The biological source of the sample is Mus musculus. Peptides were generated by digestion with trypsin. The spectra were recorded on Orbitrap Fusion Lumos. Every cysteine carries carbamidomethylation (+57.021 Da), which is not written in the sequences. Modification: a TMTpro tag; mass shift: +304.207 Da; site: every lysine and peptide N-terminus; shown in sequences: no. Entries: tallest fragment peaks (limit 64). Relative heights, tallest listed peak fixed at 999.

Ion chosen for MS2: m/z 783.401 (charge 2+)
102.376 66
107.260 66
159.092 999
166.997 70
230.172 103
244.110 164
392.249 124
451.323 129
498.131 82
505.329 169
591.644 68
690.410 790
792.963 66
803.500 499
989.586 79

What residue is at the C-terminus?
G (glycine).

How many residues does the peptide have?
Peptide length = 11 residues.

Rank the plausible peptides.
SLGQLWEGWEG
Probability correct: 98%

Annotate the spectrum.
159.092 = W immonium | 244.110 = internal GW | 392.249 = b1 | 505.329 = b2 | 690.410 = b4 | 803.500 = b5 | 989.586 = b6

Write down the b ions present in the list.
b1, b2, b4, b5 and b6.

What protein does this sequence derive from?
Extracellular sulfatase Sulf-2 (Sulf2, Q8CFG0), residues 865 to 875.

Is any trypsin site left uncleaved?
Zero missed sites.